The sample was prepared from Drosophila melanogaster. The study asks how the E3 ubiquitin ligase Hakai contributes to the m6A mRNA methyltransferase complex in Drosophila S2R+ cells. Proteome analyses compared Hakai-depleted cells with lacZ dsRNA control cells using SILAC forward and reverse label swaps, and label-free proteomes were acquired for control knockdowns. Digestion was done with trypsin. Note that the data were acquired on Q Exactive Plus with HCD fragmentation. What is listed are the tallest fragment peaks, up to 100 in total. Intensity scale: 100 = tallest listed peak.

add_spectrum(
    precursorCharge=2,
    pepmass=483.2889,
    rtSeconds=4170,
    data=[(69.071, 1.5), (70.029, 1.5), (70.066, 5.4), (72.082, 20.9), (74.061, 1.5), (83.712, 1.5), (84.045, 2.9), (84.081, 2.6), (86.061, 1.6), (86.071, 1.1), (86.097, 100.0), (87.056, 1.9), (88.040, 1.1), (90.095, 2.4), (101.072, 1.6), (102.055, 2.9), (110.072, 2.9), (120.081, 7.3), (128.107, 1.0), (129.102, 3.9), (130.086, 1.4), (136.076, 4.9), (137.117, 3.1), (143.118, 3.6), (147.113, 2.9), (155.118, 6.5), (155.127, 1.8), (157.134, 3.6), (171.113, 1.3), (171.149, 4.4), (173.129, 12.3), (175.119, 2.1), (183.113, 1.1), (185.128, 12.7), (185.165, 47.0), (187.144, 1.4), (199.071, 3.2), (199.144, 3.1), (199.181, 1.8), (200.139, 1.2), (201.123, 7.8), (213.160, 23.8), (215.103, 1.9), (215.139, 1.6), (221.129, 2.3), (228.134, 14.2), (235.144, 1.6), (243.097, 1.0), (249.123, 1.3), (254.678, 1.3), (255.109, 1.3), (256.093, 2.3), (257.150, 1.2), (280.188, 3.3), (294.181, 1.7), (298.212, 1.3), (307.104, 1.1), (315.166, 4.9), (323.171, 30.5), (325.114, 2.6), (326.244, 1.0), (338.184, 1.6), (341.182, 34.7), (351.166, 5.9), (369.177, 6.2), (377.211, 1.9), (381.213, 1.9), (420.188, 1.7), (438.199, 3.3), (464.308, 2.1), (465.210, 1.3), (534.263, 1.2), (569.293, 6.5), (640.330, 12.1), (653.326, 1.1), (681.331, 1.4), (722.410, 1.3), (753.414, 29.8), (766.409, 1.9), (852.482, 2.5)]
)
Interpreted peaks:
- y(1), 147.11
- y(2), 294.18
- y(3), 381.21
- y(5), 569.29
- y(6), 640.33
- y(7), 753.41
- y(7)++, 377.21
- y(8), 852.48
- b(2), 213.16
- b(3), 326.24
- y(1)-H2O, 129.10
- y(1)-NH3, 130.09
- a(2), 185.17
- internal-IA-CO, 157.13
- internal-IA, 185.13
- imm V, 72.08
- imm T, 74.06
- imm K-NH3, 84.08
- imm L/I, 86.10
- imm F, 120.08
First choice: LVIASTSFK
Confidence in the match: 0.99
PTMs: none; Mass error: +4.0 ppm; Backbone bonds with an ion: 7 of 8; Species: Drosophila melanogaster; Residues the ladder does not order: S5-T6